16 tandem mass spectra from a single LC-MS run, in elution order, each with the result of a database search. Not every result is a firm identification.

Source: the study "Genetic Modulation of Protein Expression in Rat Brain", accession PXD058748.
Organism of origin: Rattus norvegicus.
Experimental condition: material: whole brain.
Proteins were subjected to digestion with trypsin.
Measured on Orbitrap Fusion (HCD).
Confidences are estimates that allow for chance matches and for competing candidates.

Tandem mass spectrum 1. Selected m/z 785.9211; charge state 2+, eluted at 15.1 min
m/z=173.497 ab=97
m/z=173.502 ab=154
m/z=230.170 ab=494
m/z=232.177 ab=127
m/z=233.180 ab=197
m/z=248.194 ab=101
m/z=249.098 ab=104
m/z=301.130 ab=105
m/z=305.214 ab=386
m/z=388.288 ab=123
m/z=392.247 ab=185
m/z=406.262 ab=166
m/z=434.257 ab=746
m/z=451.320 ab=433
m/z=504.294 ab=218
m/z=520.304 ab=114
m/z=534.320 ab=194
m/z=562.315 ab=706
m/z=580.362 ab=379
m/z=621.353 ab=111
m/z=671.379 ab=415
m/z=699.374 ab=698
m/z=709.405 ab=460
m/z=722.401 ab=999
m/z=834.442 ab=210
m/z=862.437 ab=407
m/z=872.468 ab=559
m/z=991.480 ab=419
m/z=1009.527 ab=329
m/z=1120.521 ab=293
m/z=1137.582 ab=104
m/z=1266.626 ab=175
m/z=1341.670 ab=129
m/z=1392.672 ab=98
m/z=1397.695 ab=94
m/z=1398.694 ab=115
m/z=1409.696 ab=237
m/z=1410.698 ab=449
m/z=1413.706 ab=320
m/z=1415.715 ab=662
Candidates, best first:
1. [+304.2071]-EQHYEEK[+304.2071] (prob. 99%)
Organism: Rattus norvegicus; Precursor neutral mass: 1569.828 Da
Ion assignments: internal HY (301.130), tag ion (305.214), a1+ (406.262), b1+ (434.257), y1+ (451.320), a2+ (534.320), b2+ (562.315), y2+ (580.362), a3+ (671.379), b3+ (699.374), y3+ (709.405), a4+ (834.442), b4+ (862.437), y4+ (872.468), b5+ (991.480), y5+ (1009.527), b6+ (1120.521), y6+ (1137.582)

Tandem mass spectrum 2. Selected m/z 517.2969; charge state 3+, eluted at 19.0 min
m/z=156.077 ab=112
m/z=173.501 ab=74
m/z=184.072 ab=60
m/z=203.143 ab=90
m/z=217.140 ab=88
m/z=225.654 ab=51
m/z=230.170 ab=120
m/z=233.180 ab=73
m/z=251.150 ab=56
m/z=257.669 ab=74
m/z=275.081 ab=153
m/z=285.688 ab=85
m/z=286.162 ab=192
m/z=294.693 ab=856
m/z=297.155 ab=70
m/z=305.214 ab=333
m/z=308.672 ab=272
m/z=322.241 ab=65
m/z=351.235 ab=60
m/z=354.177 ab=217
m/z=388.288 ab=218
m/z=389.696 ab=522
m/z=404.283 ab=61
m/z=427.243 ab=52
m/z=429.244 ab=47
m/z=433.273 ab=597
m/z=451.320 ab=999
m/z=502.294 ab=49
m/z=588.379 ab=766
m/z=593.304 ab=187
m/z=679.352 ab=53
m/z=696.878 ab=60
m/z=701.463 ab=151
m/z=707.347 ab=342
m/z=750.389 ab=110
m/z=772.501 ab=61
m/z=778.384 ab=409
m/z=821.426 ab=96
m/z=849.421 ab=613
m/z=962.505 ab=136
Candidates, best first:
1. [+304.2071]-QC[+57.0215]NAAIHK[+304.2071] (prob. 99%)
Precursor neutral mass: 1548.869 Da
Ion assignments: internal IH (251.150), internal C[+57.0215]N (275.081), y2++ (294.693), tag ion (305.214), y3++ (351.235), b1+ (433.273), y1+ (451.320), y2+ (588.379), b2+ (593.304), a3+ (679.352), y3+ (701.463), b3+ (707.347), a4+ (750.389), y4+ (772.501), b4+ (778.384), a5+ (821.426), b5+ (849.421), b6+ (962.505)

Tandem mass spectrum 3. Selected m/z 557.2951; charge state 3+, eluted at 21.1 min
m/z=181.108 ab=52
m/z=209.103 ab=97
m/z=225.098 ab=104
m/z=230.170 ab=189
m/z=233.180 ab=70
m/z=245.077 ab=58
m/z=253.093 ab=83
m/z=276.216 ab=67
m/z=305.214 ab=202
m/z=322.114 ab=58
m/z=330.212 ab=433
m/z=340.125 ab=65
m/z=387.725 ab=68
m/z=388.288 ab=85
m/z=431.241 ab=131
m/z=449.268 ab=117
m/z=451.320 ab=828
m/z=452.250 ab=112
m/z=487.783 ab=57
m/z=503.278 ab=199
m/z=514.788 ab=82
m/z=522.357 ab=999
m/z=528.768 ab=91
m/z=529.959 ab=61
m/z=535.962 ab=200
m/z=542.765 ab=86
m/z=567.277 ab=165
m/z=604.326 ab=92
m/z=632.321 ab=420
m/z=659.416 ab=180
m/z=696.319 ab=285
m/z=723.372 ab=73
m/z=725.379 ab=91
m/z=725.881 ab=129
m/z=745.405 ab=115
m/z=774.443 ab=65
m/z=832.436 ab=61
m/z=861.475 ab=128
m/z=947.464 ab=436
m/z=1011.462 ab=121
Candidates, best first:
1. [+304.2071]-M[+15.9949]DEISDHAK[+304.2071] (prob. 99%)
Precursor neutral mass: 1668.863 Da
Ion assignments: internal HA-CO (181.108), internal HA (209.103), internal DH-CO (225.098), internal DE (245.077), internal DH (253.093), tag ion (305.214), internal SDH-H2O (322.114), y3++ (330.212), internal SDH (340.125), y4++ (387.725), y5++ (431.241), y1+ (451.320), b1+ (452.250), y6++ (487.783), b2-CH4SO+ (503.278), y2+ (522.357), precursor-CH4SO+++ (535.962), b2+ (567.277), b3-CH4SO+ (632.321), y3+ (659.416), b3+ (696.319), b4-CH4SO+ (745.405), y4+ (774.443), b5-CH4SO+ (832.436), y5+ (861.475), b6-CH4SO+ (947.464), b6+ (1011.462)

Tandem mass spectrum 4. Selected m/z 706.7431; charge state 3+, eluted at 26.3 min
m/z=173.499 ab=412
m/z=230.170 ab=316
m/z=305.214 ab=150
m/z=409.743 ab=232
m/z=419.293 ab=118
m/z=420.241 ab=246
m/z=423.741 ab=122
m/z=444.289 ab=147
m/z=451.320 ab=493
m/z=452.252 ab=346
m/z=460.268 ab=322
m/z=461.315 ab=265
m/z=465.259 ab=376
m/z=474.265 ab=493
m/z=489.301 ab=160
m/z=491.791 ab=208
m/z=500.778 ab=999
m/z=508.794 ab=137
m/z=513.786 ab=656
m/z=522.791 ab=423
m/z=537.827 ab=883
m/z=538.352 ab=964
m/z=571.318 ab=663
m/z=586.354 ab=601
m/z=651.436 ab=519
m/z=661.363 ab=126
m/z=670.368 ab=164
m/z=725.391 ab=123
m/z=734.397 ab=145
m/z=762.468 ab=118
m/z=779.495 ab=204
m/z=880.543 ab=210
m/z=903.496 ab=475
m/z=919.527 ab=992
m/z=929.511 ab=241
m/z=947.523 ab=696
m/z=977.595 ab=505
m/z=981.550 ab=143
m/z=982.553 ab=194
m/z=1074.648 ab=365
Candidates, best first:
1. [+304.2071]-RPSNSTPPPTQLSK[+304.2071] (prob. 99%)
Precursor neutral mass: 2117.207 Da
Ion assignments: tag ion (305.214), b5++ (423.741), y1+ (451.320), b1+ (461.315), b6-H2O++ (465.259), b6++ (474.265), y6++ (489.301), b7-H2O++ (513.786), b7++ (522.791), y7++ (537.827), y2+ (538.352), b8++ (571.318), y8++ (586.354), y3+ (651.436), b10-H2O++ (661.363), b10++ (670.368), b11-H2O++ (725.391), b11++ (734.397), y4-NH3+ (762.468), y4+ (779.495), y5+ (880.543), a6+ (919.527), b6-H2O+ (929.511), b6+ (947.523), y6+ (977.595), y7+ (1074.648)

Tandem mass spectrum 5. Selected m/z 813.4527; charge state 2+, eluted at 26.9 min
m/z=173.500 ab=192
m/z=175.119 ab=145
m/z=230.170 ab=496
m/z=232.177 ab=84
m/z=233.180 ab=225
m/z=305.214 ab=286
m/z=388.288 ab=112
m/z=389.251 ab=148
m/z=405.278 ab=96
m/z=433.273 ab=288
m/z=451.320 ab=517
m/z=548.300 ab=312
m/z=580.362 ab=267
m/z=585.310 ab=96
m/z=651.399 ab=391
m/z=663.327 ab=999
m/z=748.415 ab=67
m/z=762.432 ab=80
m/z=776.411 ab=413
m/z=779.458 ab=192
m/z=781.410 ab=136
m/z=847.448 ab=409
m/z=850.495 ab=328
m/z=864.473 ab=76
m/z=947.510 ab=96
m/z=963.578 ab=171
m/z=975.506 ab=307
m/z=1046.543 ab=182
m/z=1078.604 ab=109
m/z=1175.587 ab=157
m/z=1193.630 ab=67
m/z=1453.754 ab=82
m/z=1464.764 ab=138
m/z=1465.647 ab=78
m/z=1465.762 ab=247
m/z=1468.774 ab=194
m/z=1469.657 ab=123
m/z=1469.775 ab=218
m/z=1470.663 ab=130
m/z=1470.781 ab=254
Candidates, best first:
1. [+304.2071]-QDDIAQAEK[+304.2071] (prob. 99%)
Precursor neutral mass: 1624.891 Da
Ion assignments: tag ion (305.214), a1+ (405.278), b1+ (433.273), y1+ (451.320), b2+ (548.300), y2+ (580.362), y3+ (651.399), b3+ (663.327), a4+ (748.415), y4-NH3+ (762.432), b4+ (776.411), y4+ (779.458), b5+ (847.448), y5+ (850.495), a6+ (947.510), y6+ (963.578), b6+ (975.506), b7+ (1046.543), y7+ (1078.604), b8+ (1175.587), y8+ (1193.630)

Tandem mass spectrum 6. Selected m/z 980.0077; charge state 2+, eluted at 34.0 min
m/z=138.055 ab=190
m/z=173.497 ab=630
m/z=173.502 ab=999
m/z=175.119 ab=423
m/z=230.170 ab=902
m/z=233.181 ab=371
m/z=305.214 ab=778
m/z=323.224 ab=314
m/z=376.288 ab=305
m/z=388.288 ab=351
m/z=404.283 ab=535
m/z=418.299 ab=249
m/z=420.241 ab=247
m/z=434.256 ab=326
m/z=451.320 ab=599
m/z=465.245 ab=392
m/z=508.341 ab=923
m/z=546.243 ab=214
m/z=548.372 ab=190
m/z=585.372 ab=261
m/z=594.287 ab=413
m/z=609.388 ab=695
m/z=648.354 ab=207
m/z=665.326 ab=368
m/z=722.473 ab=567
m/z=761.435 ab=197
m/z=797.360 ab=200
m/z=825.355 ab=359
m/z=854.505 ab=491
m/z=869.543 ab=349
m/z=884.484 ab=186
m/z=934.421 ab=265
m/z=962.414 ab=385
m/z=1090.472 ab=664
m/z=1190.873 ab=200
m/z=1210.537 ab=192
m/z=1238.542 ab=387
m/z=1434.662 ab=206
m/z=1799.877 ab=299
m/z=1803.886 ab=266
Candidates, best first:
1. [+304.2071]-C[+57.0215]EAC[+57.0215]HQFITGK[+304.2071] (prob. 99%)
Organism: Rattus norvegicus; Precursor neutral mass: 1958.001 Da
Ion assignments: tag ion (305.214), y1+ (451.320), b1+ (465.245), y2+ (508.341), b2+ (594.287), y3+ (609.388), b3+ (665.326), y4+ (722.473), a4+ (797.360), b4+ (825.355), y5+ (869.543), a5+ (934.421), b5+ (962.414), b6+ (1090.472)

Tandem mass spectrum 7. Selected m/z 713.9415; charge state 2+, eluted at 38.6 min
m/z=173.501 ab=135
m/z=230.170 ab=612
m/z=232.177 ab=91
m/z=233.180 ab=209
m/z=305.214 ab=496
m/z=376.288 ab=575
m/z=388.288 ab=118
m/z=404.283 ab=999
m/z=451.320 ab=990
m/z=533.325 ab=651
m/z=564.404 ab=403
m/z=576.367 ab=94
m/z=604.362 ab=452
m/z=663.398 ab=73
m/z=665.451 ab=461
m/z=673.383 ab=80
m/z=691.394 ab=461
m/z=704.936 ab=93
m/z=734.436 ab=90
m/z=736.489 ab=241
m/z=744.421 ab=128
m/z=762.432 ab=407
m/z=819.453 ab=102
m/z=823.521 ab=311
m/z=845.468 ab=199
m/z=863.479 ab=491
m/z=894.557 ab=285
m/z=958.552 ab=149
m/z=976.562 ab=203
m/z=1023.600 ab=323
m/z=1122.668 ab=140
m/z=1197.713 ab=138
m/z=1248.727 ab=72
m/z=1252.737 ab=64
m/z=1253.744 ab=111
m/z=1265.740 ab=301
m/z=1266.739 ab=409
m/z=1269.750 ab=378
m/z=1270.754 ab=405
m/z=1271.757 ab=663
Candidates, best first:
1. [+304.2071]-VEASATLK[+304.2071] (prob. 99%)
Organism: Rattus norvegicus; Precursor neutral mass: 1425.868 Da
Ion assignments: tag ion (305.214), a1+ (376.288), b1+ (404.283), y1+ (451.320), b2+ (533.325), y2+ (564.404), a3+ (576.367), b3+ (604.362), a4+ (663.398), y3+ (665.451), b4-H2O+ (673.383), b4+ (691.394), precursor-H2O++ (704.936), a5+ (734.436), y4+ (736.489), b5-H2O+ (744.421), b5+ (762.432), y5+ (823.521), b6-H2O+ (845.468), b6+ (863.479), y6+ (894.557), b7-H2O+ (958.552), b7+ (976.562), y7+ (1023.600)

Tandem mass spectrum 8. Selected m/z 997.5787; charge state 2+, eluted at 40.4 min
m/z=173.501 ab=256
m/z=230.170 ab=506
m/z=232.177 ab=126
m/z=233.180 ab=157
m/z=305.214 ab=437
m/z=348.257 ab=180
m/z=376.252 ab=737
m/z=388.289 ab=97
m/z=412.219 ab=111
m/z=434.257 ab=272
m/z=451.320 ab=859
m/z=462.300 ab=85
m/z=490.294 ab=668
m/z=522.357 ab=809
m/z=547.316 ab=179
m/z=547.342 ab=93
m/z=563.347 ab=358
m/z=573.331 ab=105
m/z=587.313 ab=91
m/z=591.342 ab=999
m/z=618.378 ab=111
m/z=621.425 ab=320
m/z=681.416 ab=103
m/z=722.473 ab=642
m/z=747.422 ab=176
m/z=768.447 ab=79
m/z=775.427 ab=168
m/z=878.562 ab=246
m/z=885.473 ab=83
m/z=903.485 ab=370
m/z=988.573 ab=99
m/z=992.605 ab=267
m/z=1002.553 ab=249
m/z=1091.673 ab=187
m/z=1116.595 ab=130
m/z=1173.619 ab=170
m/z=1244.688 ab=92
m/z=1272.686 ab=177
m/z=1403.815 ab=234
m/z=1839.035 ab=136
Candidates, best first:
1. [+304.2071]-ANTPSQVNGVTVAK[+304.2071] (prob. 99%)
Organism: Rattus norvegicus; Precursor neutral mass: 1993.143 Da
Ion assignments: tag ion (305.214), a1+ (348.257), b1+ (376.252), internal PSQV (412.219), y1+ (451.320), a2+ (462.300), b2+ (490.294), y2+ (522.357), a3+ (563.347), b3-H2O+ (573.331), b3+ (591.342), y3+ (621.425), y4+ (722.473), b5+ (775.427), y6+ (878.562), b6-H2O+ (885.473), b6+ (903.485), precursor-H2O++ (988.573), y7+ (992.605), b7+ (1002.553), y8+ (1091.673), b8+ (1116.595), b9+ (1173.619), a10+ (1244.688), b10+ (1272.686), y11+ (1403.815)

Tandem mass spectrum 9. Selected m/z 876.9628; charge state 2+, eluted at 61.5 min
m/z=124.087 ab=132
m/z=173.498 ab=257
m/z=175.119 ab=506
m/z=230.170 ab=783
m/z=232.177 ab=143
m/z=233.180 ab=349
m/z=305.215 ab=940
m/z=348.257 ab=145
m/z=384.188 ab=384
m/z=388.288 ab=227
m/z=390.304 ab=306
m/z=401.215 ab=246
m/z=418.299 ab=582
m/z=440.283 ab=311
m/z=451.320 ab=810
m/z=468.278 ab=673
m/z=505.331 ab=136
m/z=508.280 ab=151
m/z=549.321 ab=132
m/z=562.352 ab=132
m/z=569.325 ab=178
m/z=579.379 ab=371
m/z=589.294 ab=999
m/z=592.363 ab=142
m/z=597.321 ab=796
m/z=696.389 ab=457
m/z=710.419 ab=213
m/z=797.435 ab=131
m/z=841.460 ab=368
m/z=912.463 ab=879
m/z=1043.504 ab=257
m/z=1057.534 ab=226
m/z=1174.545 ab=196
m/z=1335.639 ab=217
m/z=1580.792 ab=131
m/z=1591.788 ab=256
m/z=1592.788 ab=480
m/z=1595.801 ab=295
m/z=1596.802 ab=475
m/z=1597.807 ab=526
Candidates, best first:
1. [+304.2071]-LSSLSSLGDSTPER (prob. 90%)
Organism: Rattus norvegicus; Precursor neutral mass: 1751.911 Da
Ion assignments: y1+ (175.119), tag ion (305.215), y3-NH3+ (384.188), a1+ (390.304), y3+ (401.215), b1+ (418.299), b2+ (505.331), y5+ (589.294), b3+ (592.363), y13+ (1335.639)

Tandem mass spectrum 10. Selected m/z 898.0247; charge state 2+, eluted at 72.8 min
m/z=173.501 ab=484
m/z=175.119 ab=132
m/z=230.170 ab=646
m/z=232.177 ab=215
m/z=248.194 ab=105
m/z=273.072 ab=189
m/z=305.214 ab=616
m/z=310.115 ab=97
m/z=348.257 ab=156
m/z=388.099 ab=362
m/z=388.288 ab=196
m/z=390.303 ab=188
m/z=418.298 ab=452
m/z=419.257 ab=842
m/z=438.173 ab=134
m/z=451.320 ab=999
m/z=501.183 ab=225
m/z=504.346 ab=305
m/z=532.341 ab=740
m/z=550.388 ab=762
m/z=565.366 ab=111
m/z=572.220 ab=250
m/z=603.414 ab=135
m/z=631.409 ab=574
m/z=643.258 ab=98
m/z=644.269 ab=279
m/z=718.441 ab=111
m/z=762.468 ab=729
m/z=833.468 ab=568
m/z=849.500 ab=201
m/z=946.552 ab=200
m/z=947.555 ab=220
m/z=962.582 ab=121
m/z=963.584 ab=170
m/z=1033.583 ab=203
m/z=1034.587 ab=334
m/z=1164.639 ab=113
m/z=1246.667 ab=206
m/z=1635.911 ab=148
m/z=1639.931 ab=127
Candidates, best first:
1. [+304.2071]-NLVSDLSPDVK[+304.2071] (prob. 99%)
Organism: Rattus norvegicus; Precursor neutral mass: 1794.035 Da
Ion assignments: tag ion (305.214), b1+ (419.257), y1+ (451.320), a2+ (504.346), b2+ (532.341), y2+ (550.388), a3+ (603.414), b3+ (631.409), b4+ (718.441), y4+ (762.468), b5+ (833.468), y5+ (849.500), b6+ (946.552), b6+ isotope (947.555), y6+ (962.582), b7+ (1033.583), y8+ (1164.639)

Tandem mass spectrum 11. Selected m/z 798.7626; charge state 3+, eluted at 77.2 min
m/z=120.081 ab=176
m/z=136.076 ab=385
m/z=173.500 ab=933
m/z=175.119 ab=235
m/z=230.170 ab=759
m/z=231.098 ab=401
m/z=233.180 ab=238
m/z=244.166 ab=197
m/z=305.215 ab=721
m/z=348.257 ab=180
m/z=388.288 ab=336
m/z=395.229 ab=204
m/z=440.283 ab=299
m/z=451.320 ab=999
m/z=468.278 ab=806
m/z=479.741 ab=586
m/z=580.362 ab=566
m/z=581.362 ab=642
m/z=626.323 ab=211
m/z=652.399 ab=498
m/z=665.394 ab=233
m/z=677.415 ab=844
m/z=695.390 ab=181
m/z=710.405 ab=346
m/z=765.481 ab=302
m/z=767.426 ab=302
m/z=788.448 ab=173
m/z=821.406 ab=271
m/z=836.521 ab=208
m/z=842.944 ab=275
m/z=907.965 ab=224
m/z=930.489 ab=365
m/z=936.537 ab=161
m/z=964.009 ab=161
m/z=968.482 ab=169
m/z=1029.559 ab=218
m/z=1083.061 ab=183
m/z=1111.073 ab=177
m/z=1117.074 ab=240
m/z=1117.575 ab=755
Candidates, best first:
1. [+304.2071]-YLEGYVATLNRDDEK[+304.2071] (prob. 99%)
Organism: Rattus norvegicus; Precursor neutral mass: 2393.266 Da
Ion assignments: Imm-Y (136.076), tag ion (305.215), a1+ (440.283), y1+ (451.320), b1+ (468.278), y2+ (580.362), b2+ (581.362), y3+ (695.390), b3+ (710.405), b4+ (767.426), y12++ (842.944), b13++ (907.965), b5+ (930.489), y14++ (964.009), b6+ (1029.559)

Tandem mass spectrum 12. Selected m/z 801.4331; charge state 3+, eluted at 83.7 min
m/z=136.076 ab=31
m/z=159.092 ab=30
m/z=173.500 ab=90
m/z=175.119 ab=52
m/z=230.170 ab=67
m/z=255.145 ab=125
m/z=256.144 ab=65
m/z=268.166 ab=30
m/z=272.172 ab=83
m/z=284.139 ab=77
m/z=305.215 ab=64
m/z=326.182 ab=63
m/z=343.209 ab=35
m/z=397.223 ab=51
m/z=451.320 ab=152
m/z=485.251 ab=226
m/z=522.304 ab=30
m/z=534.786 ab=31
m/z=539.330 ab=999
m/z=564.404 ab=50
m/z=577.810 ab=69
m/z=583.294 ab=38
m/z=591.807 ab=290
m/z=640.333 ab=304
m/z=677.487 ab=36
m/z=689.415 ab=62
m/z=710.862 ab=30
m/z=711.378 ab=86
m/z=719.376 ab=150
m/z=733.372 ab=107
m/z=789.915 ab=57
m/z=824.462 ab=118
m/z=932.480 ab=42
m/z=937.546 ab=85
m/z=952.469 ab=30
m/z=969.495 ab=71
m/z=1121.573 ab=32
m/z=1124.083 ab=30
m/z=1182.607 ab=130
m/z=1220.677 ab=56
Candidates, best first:
1. [+304.2071]-TRYEDVNPWLLGDPVAPR (prob. 99%)
Precursor neutral mass: 2401.277 Da
Ion assignments: Imm-Y (136.076), Imm-W (159.092), y1+ (175.119), y2-NH3+ (255.145), internal PW-CO (256.144), internal PVA (268.166), y2+ (272.172), internal PW (284.139), tag ion (305.215), y3-NH3+ (326.182), y3+ (343.209), internal PWL (397.223), b5++ (485.251), y5-NH3+ (522.304), b6++ (534.786), y5+ (539.330), b7-NH3++ (583.294), b7++ (591.807), b8++ (640.333), y7+ (711.378), b9++ (733.372), b10++ (789.915), y8+ (824.462), b13++ (932.480), y9+ (937.546), b5-NH3+ (952.469), b5+ (969.495), b7+ (1182.607), y11+ (1220.677)

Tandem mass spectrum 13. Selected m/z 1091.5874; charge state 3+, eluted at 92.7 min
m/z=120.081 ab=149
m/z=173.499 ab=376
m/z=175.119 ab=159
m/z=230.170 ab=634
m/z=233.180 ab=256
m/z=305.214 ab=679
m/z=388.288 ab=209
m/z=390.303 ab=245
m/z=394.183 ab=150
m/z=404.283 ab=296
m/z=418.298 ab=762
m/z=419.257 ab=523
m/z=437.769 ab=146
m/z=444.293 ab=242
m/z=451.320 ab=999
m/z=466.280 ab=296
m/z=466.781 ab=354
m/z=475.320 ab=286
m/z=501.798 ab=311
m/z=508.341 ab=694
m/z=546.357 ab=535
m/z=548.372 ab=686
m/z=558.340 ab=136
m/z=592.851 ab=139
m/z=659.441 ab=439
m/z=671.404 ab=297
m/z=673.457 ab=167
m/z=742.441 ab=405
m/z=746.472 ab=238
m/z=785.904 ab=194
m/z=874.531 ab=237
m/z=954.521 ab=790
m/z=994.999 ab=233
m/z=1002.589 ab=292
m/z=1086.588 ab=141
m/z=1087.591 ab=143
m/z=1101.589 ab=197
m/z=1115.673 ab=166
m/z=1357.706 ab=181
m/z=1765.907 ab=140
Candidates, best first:
1. [+304.2071]-LGALSGAGALSLATYGAHGAQFPDAYGK[+304.2071] (prob. 99%)
Organism: Rattus norvegicus; Precursor neutral mass: 3271.740 Da
Ion assignments: Imm-F (120.081), tag ion (305.214), a1+ (390.303), internal HGAQ (394.183), b1+ (418.298), y1+ (451.320), b2+ (475.320), y2+ (508.341), b3+ (546.357), b4+ (659.441), y3+ (671.404), y4+ (742.441), b5+ (746.472), b7+ (874.531), y6+ (954.521), b9+ (1002.589), b21++ (1086.588), y7+ (1101.589), b10+ (1115.673), y10+ (1357.706)

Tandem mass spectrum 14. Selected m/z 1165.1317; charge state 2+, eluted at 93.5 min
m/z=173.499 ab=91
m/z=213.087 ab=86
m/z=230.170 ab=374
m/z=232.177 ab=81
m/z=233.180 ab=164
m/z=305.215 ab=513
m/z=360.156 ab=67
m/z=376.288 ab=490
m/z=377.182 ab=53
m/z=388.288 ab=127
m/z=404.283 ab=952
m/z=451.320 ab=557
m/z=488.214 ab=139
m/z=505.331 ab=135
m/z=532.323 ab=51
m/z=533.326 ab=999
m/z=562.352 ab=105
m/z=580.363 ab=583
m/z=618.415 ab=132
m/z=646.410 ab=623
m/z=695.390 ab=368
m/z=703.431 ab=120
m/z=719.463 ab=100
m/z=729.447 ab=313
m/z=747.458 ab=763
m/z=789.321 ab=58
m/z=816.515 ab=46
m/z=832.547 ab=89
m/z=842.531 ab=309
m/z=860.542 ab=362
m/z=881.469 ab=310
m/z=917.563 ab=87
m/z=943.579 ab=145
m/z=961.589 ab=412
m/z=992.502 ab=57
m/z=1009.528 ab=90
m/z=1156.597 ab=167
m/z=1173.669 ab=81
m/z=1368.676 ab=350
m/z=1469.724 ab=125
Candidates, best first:
1. [+304.2071]-VELTITPDFQWDEK[+304.2071] (prob. 99%)
Precursor neutral mass: 2328.249 Da
Ion assignments: internal PD (213.087), tag ion (305.215), internal PDF (360.156), a1+ (376.288), b1+ (404.283), y1+ (451.320), internal PDFQ (488.214), a2+ (505.331), b2+ (533.326), y2-H2O+ (562.352), y2+ (580.363), a3+ (618.415), b3+ (646.410), y3+ (695.390), a4+ (719.463), b4-H2O+ (729.447), b4+ (747.458), internal PDFQWD (789.321), a5+ (832.547), b5-H2O+ (842.531), b5+ (860.542), y4+ (881.469), b6-H2O+ (943.579), b6+ (961.589), y5-NH3+ (992.502), y5+ (1009.528), y6+ (1156.597), b8+ (1173.669), y8+ (1368.676), y9+ (1469.724)

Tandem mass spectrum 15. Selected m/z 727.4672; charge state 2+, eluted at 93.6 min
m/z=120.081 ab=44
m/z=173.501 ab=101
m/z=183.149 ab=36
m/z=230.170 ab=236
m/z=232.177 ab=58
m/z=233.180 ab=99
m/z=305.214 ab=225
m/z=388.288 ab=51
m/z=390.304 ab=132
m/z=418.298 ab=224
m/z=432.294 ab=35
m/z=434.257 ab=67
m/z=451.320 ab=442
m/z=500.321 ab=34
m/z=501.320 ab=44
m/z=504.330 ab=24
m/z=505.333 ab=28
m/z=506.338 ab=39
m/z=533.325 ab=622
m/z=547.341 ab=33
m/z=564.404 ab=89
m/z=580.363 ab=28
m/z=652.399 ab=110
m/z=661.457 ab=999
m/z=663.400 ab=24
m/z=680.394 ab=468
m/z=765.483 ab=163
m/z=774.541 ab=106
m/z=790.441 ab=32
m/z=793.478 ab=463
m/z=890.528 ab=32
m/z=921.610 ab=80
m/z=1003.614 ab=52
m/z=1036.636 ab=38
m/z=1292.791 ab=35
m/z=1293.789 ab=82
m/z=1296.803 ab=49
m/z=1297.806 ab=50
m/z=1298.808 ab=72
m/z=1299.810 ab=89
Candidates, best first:
1. [+304.2071]-LDFLPLK[+304.2071] (prob. 99%)
Organism: Rattus norvegicus; Precursor neutral mass: 1452.920 Da
Ion assignments: Imm-F (120.081), tag ion (305.214), a1+ (390.304), b1+ (418.298), y1+ (451.320), a2+ (505.333), b2+ (533.325), y2+ (564.404), a3+ (652.399), y3+ (661.457), b3+ (680.394), a4+ (765.483), y4+ (774.541), b4+ (793.478), b5+ (890.528), y5+ (921.610), b6+ (1003.614), y6+ (1036.636)

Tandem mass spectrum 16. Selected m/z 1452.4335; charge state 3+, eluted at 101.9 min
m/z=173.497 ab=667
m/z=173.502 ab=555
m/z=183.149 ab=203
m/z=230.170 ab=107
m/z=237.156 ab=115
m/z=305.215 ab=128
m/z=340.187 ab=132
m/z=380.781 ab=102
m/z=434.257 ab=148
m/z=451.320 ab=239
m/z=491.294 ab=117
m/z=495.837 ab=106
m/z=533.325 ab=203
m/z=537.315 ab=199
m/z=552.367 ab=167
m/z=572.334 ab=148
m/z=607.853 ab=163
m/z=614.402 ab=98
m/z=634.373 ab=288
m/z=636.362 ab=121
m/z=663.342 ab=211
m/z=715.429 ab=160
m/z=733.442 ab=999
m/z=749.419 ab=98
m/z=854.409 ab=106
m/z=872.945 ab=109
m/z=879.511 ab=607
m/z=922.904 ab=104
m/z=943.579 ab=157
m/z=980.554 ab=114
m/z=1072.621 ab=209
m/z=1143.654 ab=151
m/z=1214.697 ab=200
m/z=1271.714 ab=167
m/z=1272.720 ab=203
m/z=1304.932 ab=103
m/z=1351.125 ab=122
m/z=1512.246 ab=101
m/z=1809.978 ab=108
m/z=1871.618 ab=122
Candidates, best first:
1. [+304.2071]-EVTVPLEAAGPLVSDMTAILETEM[+15.9949]TLGGGTATPTETK[+304.2071] (prob. 45%)
2. [+304.2071]-EVTVPLEAAGPLVSDM[+15.9949]TAILETEMTLGGGTATPTETK[+304.2071] (prob. 40%)
Organism: Rattus norvegicus; Precursor neutral mass: 4354.279 Da
Ion assignments (top candidate): tag ion (305.215), internal PLE (340.187), b1+ (434.257), y1+ (451.320), b2+ (533.325), y2+ (552.367), b3+ (634.373), b4-H2O+ (715.429), b4+ (733.442), y5+ (879.511), b6+ (943.579), y6+ (980.554), b7+ (1072.621), b8+ (1143.654), b9+ (1214.697), b10+ (1271.714), b10+ isotope (1272.720)